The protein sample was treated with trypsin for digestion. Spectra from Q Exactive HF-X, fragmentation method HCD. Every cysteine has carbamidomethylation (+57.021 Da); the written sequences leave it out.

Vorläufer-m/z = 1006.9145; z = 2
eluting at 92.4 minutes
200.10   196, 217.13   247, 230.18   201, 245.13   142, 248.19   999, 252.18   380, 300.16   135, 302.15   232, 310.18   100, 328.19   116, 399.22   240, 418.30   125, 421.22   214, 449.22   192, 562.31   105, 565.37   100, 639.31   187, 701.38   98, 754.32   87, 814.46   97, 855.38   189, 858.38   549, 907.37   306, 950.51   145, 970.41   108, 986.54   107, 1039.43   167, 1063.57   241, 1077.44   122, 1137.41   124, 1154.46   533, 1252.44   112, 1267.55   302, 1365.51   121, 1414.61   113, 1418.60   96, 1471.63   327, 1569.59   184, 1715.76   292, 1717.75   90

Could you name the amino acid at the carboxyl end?
That is arginine (R).

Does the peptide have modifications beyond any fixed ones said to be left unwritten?
Yes, this peptide has phosphorylation on S9 and a heavy SILAC label on R17.

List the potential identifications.
AQPFGFIDS[Phospho]DTDAEEER[Label:13C(6)] [0.99]

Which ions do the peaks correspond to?
b2 at 200.10 | PF-CO internal at 217.13 | PF internal at 245.13 | PFG internal at 302.15 | y2 at 310.18 | PFGF internal at 449.22 | PFGFI internal at 562.31 | y5 at 639.31 | y6 at 754.32 | y7 at 855.38 | y15-H3PO4(2+) at 858.38 | y15(2+) at 907.37 | y8 at 970.41 | y9-H3PO4 at 1039.43 | y9 at 1137.41 | y10-H3PO4 at 1154.46 | y10 at 1252.44 | y11-H3PO4 at 1267.55 | y11 at 1365.51 | y12-H3PO4 at 1414.61 | y13-H3PO4 at 1471.63 | y13 at 1569.59 | y15-H3PO4 at 1715.76

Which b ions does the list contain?
b2.

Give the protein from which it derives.
Mediator of DNA damage checkpoint protein 1 (MDC1, Q14676), residues 321 to 337.

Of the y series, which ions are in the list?
y2, y5, y6, y7, y8, y9, y10, y11, y13 and y15.